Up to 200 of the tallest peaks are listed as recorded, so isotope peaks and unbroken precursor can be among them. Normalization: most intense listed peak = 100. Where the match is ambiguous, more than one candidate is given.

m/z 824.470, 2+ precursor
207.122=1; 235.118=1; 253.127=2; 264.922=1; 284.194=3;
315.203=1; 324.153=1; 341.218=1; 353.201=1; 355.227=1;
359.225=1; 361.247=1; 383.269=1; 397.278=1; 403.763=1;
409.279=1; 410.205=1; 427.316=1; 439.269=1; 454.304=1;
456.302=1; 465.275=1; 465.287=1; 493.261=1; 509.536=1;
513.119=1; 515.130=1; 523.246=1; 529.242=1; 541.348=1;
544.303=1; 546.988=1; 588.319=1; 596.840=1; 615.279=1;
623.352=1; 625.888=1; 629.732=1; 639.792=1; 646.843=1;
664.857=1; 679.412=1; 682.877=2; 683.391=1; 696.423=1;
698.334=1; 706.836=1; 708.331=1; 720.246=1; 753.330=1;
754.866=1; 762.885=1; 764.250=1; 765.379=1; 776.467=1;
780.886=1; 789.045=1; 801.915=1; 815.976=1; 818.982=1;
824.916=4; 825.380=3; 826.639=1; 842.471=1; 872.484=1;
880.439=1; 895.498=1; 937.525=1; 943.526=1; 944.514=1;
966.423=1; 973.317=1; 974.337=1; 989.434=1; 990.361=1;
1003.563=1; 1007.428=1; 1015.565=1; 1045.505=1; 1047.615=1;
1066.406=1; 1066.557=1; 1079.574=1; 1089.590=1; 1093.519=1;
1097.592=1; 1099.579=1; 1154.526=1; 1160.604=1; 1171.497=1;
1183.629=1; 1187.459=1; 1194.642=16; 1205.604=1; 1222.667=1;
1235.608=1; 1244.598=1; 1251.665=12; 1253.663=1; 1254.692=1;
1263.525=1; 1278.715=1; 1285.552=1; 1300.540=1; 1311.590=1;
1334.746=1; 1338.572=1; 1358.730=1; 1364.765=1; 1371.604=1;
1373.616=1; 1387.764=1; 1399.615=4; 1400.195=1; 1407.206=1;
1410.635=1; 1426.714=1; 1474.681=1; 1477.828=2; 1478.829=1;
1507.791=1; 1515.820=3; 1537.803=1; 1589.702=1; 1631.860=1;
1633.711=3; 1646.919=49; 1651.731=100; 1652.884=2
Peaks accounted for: y3 +APK at 315.203, y5 +TQ at 544.303, y8 +GK(+86.04)G at 872.484, y9 +A at 943.526, y11 +PG at 1097.592, y12 +P at 1194.642, y13 +G at 1251.665, y14++ +L at 682.877, y15 +L at 1477.828, b3 +AVL at 284.194, b4 +L at 397.278, b5 +G at 454.304, b9 at 776.467, b11 +GK(+86.04) at 1047.615, y11-H2O at 1079.574, b15-NH3 at 1387.764, y15 isotope at 1478.829
Proposed peptides:
1. AVLLGPPGAGK(+86.04)GTQAPK, less likely, 30%
2. AVLLGPPGAGKGTQAPK(+86.04), less likely, 5%
3. other, more likely than not, 65%

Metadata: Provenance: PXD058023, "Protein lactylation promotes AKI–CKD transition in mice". The specimen is from Mus musculus. Sample conditions: material: kidney. Enzymatic digestion was performed using trypsin. The instrument in this experiment was timsTOF Pro. Where isotope peaks gave a fragment's charge, it was converted to its singly charged m/z.